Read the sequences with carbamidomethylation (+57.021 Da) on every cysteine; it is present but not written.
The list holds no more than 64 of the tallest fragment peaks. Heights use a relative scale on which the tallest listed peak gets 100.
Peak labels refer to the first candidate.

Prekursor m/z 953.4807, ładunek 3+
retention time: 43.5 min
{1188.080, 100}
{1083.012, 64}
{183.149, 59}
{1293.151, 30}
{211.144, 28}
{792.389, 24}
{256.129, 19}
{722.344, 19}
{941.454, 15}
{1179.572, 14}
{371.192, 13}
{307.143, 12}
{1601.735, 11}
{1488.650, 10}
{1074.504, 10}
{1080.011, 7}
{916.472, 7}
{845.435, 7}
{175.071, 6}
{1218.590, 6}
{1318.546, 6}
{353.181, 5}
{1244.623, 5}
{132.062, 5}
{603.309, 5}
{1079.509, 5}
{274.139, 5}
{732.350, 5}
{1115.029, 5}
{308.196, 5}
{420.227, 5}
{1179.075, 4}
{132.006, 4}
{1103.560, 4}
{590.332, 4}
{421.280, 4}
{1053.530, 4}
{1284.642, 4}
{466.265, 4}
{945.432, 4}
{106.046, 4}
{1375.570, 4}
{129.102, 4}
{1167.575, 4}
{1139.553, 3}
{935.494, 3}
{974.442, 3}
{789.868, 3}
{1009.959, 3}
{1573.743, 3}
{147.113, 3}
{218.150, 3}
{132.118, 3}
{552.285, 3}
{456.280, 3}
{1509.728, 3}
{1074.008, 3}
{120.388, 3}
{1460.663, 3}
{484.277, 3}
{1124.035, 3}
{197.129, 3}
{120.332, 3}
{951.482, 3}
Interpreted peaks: y1-H2O 129.102; y1 147.113; b2 175.071; int(PI-CO) 183.149; int(VP) 197.129; int(PI) 211.144; y2 218.150; b3-H2O 256.129; b3 274.139; int(PIP) 308.196; b4-H2O 353.181; b4 371.192; int(PIPI) 421.280; a5 456.280; b5-H2O 466.265; b5 484.277; y5 603.309; y6 732.350; y7 845.435; y8 916.472; y16++ 941.454; y9 1053.530; y19-H2O++ 1074.008; y19-NH3++ 1074.504; y19++ 1083.012; y20++ 1139.553; y10 1167.575; y21-H2O++ 1179.075; y21-NH3++ 1179.572; y21++ 1188.080; y22++ 1244.623; y23-NH3++ 1284.642; y23++ 1293.151; y13 1509.728
Assignment: SSVPIPIPADTRDNEVNHALEQQEAK (confidence 99%)
Theoretical neutral mass: 2857.4206 Da; Precursor error: -0.1 ppm; Intensity explained: 72%; Organism: Homo sapiens; Observed mass: 2857.420 Da; Order not fixed by the main ion series: P8-D10, T11-D13, N14-V16, Q22-E24

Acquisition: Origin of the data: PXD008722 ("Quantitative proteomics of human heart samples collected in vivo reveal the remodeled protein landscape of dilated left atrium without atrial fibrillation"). The sample was sourced from Homo sapiens. Experimental condition: material: right atrium biopsy; clinical group: mitral valve regurgitation; fraction: 4. Proteolytic enzyme: trypsin. The instrument in this experiment was Q Exactive; ions were fragmented by HCD.